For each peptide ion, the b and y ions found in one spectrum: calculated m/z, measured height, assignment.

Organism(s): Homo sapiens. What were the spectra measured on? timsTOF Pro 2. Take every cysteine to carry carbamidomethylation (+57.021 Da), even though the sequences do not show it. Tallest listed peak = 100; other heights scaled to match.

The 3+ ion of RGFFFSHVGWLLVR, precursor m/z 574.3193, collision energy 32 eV
-----
387.271 | 35 <y3>
440.217 | 3 <b7 2+>
489.751 | 35 <b8 2+>
500.355 | 9 <y4>
508.267 | 15 <b4>
533.811 | 30 <y9 2+>
655.335 | 25 <b5>
686.435 | 24 <y5>
742.367 | 13 <b6>
743.456 | 100 <y6>
842.525 | 47 <y7>
879.426 | 21 <b7>
979.584 | 26 <y8>
-----

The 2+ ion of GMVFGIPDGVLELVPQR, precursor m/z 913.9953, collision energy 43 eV
-----
400.230 | 69 <y3>
492.228 | 56 <b5>
605.312 | 64 <b6>
612.383 | 60 <y5>
702.364 | 80 <b7>
817.391 | 51 <b8>
854.509 | 80 <y7>
973.481 | 56 <b10>
1125.626 | 47 <y10>
1222.679 | 100 <y11>
-----

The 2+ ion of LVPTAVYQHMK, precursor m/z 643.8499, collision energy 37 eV
-----
415.212 | 100 <y3>
482.297 | 75 <b5>
543.271 | 49 <y4>
706.334 | 48 <y5>
805.403 | 29 <y6>
876.440 | 61 <y7>
977.487 | 48 <y8>
1074.540 | 40 <y9>
1140.587 | 6 <b10>
-----

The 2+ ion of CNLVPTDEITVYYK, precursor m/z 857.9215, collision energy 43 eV
-----
275.081 | 68 <b2>
310.176 | 54 <y2>
388.165 | 100 <b3>
473.239 | 35 <y3>
487.233 | 27 <b4>
572.308 | 36 <y4>
584.286 | 35 <b5>
673.356 | 37 <y5>
685.334 | 5 <b6>
786.440 | 28 <y6>
929.403 | 19 <b8>
1030.509 | 35 <y8>
1131.557 | 36 <y9>
1228.610 | 62 <y10>
1327.678 | 24 <y11>
1440.762 | 22 <y12>
-----

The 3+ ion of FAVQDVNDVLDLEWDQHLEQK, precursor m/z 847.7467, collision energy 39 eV
-----
318.181 | 77 <b3>
404.214 | 55 <y3>
446.240 | 100 <b4>
517.298 | 52 <y4>
542.265 | 55 <y8 2+>
561.267 | 69 <b5>
606.786 | 59 <y9 2+>
654.357 | 15 <y5>
777.383 | 47 <y12 2+>
782.416 | 37 <y6>
897.442 | 32 <y7>
988.473 | 38 <b9>
990.987 | 32 <y16 2+>
1048.500 | 49 <y17 2+>
1083.522 | 55 <y8>
1101.557 | 33 <b10>
1112.529 | 33 <y18 2+>
1134.034 | 32 <b19 2+>
1162.064 | 77 <y19 2+>
1197.582 | 53 <y20 2+>
1212.564 | 23 <y9>
-----

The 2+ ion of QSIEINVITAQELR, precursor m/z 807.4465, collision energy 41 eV
-----
288.203 | 89 <y2>
417.246 | 50 <y3>
545.304 | 66 <y4>
616.341 | 81 <y5>
685.352 | 100 <b6>
717.389 | 64 <y6>
784.420 | 19 <b7>
897.504 | 36 <b8>
929.541 | 50 <y8>
-----

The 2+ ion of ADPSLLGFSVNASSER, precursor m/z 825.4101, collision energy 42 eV
-----
371.156 | 70 <b4>
478.226 | 99 <y4>
484.240 | 64 <b5>
597.324 | 100 <b6>
654.346 | 62 <b7>
663.306 | 53 <y6>
762.374 | 87 <y7>
801.414 | 71 <b8>
849.406 | 70 <y8>
888.446 | 36 <b9>
987.515 | 31 <b10>
996.474 | 8 <y9>
1053.496 | 58 <y10>
1166.580 | 56 <y11>
1346.659 | 56 <b14>
-----

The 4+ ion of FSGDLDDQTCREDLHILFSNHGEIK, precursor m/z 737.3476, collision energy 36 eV
-----
407.156 | 51 <b4>
446.261 | 44 <y4>
520.240 | 77 <b5>
579.319 | 69 <y10 2+>
583.320 | 49 <y5>
647.849 | 53 <y11 2+>
697.363 | 40 <y6>
704.391 | 78 <y12 2+>
770.304 | 36 <b13 2+>
784.395 | 49 <y7>
878.353 | 12 <b8>
895.376 | 100 <b15 2+>
904.476 | 59 <y15 2+>
931.463 | 65 <y8>
951.918 | 52 <b16 2+>
979.400 | 50 <b9>
1008.460 | 35 <b17 2+>
1044.547 | 61 <y9>
1099.045 | 44 <y18 2+>
1157.631 | 49 <y10>
-----

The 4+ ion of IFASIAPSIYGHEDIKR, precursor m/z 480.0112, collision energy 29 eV
-----
261.160 | 68 <b2>
303.214 | 49 <y2>
332.197 | 50 <b3>
399.217 | 33 <y6 2+>
416.298 | 23 <y3>
419.229 | 55 <b4>
427.728 | 100 <y7 2+>
509.259 | 14 <y8 2+>
531.325 | 70 <y4>
532.313 | 50 <b5>
565.801 | 67 <y9 2+>
603.350 | 23 <b6>
609.317 | 41 <y10 2+>
629.335 | 39 <b12 2+>
657.844 | 45 <y11 2+>
660.367 | 71 <y5>
693.362 | 49 <y12 2+>
749.904 | 6 <y13 2+>
797.426 | 35 <y6>
854.448 | 45 <y7>
1017.511 | 30 <y8>
1130.595 | 27 <y9>
1217.627 | 42 <y10>
-----

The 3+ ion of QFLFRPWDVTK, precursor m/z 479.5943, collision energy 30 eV
-----
248.160 | 29 <y2>
276.134 | 11 <b2>
347.229 | 22 <y3>
373.198 | 19 <y6 2+>
451.248 | 37 <y7 2+>
462.256 | 23 <y4>
488.264 | 12 <b7 2+>
524.782 | 100 <y8 2+>
581.324 | 72 <y9 2+>
595.311 | 17 <b9 2+>
645.835 | 22 <b10 2+>
648.335 | 12 <y5>
654.859 | 28 <y10 2+>
692.388 | 8 <b5>
745.388 | 35 <y6>
789.441 | 5 <b6>
901.489 | 8 <y7>
975.520 | 11 <b7>
1048.557 | 11 <y8>
1090.547 | 18 <b8>
-----